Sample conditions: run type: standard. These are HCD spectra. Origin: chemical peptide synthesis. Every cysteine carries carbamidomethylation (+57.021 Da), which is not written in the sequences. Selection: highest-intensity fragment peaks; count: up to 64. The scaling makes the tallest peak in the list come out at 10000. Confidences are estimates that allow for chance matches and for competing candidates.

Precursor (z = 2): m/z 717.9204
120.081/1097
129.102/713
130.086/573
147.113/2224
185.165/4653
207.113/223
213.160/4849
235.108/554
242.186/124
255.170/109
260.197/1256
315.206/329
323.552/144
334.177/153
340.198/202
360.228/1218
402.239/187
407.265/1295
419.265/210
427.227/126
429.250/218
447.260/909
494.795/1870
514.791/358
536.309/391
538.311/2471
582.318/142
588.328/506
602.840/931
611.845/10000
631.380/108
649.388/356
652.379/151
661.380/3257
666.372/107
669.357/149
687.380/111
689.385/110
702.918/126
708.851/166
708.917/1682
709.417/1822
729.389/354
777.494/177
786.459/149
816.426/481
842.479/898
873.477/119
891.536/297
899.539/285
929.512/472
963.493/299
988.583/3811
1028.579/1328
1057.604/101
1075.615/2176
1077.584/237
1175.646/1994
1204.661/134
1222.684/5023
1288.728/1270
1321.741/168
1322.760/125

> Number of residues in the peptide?
12 residues.

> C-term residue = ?
Lysine, i.e. K.

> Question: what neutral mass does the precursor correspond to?
The calculation (m/z − 1.00728) × 2 returns 1433.826 Da.

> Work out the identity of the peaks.
immonium F at 120.081, y1-H2O at 129.102, y1-NH3 at 130.086, y1 at 147.113, a2 at 185.165, internal-FS-CO at 207.113, b2 at 213.160, internal-FS at 235.108, y2-H2O at 242.186, y2 at 260.197, internal-VFS at 334.177, internal-PNK at 340.198, b3 at 360.228, y3 at 407.265, a4 at 419.265, internal-SPNK at 427.227, b4-H2O at 429.250, b4 at 447.260, y8++ at 494.795, b9++ at 514.791, y4 at 536.309, y9++ at 538.311, b10++ at 588.328, y10-H2O++ at 602.840, y10++ at 611.845, y5-H2O at 631.380, y5 at 649.388, y11-H2O++ at 652.379, y11++ at 661.380, p-H2O++ at 708.917, p-H2O++ isotope at 709.417, internal-PNKLEF at 729.389, y6 at 777.494, b7 at 786.459, y7 at 891.536, b8 at 899.539, y8 at 988.583, b9 at 1028.579, y9-H2O at 1057.604, y9 at 1075.615, b10 at 1175.646, y10 at 1222.684, b11 at 1288.728, y11 at 1321.741

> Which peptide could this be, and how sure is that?
* IVFSPNKLEFIK 0.99

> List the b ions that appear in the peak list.
b2, b3, b4, b7, b8, b9, b10 and b11.

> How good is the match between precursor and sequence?
The expected m/z is 717.9214, making the error -1.4 ppm.